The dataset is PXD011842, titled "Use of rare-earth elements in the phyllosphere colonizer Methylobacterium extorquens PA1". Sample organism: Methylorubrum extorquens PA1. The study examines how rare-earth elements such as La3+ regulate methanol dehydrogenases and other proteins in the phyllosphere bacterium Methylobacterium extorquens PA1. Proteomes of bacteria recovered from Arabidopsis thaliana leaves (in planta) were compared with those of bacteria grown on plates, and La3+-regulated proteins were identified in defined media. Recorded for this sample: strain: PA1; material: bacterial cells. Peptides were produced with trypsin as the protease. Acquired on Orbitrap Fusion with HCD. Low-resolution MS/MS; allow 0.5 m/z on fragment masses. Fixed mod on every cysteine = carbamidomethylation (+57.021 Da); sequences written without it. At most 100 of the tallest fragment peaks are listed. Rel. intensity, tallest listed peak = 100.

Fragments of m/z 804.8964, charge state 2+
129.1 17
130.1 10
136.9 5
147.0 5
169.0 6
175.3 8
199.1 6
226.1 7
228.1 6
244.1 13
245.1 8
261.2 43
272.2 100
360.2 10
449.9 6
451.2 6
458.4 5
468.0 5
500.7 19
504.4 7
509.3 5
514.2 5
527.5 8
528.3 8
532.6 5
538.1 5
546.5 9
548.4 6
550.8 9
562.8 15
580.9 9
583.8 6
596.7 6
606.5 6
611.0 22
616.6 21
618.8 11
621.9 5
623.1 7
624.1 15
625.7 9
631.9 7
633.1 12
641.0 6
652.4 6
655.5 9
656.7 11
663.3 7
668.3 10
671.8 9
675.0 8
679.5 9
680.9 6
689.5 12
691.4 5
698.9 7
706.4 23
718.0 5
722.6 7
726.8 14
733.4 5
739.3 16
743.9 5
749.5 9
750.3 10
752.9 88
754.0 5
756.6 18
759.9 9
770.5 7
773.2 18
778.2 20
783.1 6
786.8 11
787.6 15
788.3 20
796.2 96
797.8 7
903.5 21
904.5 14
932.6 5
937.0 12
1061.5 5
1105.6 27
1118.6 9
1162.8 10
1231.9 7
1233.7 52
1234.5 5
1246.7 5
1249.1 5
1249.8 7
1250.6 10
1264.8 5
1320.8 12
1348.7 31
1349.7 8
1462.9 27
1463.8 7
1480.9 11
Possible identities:
- SQESSREVTTGSVNK: 99%
Mods: none
Monoisotopic mass: 1607.7751 Da
Error: +2.0 ppm
Matched intensity: 29%
Bond coverage: 7 of 14
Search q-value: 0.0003
Order taken from the database: S1-E3, S4-R6, E7-V8, G11-S12
Ion assignments: 261.2 = y2 +NK | 360.2 = y3 +V | 504.4 = y5 +GS | 706.4 = y7 +TT | 468.0 = y9++ +EV | 1264.8 = y12 +SSR | 633.1 = y12++ | 903.5 = b8 | 1105.6 = b10 +TT | 1348.7 = b13 +GSV | 675.0 = b13++ | 1462.9 = b14 +N | 129.1 = y1-H2O | 244.1 = y2-NH3 | 1246.7 = y12-H2O | 199.1 = b2-NH3 | 796.2 = precursor-H2O++ | 904.5 = b8 isotope | 1349.7 = b13 isotope | 1463.8 = b14 isotope